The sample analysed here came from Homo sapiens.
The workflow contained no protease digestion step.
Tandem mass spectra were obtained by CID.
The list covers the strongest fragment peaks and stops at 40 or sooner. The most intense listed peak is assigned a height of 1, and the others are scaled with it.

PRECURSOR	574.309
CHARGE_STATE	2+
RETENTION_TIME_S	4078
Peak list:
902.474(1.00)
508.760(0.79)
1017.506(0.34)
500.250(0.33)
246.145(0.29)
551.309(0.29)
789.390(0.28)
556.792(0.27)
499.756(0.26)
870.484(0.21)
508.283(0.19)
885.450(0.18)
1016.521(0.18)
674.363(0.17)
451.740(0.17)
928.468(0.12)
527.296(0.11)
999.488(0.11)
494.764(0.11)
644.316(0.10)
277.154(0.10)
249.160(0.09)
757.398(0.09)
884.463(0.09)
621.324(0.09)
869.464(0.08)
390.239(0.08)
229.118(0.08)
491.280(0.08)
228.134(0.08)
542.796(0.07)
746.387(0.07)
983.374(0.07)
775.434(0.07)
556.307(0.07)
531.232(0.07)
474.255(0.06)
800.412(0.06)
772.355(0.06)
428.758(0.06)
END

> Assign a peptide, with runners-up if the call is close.
QRLEFDINI
Confidence in the match: 99%

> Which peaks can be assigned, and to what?
y2-H2O at 228.134; y2-NH3 at 229.118; y2 at 246.145; b7 2+ at 451.740; y4 at 474.255; b8-H2O 2+ at 499.756; b8-NH3 2+ at 500.250; b8 2+ at 508.760; b4 at 527.296; y5 at 621.324; b5 at 674.363; b6 at 789.390; b7-H2O at 884.463; b7-NH3 at 885.450; b7 at 902.474; b8-NH3 at 999.488; b8 at 1016.521

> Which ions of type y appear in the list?
y2, y4 and y5.

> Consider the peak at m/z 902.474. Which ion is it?
m/z 902.474: b7, the first 7 residues (QRLEFDI), charge 1+.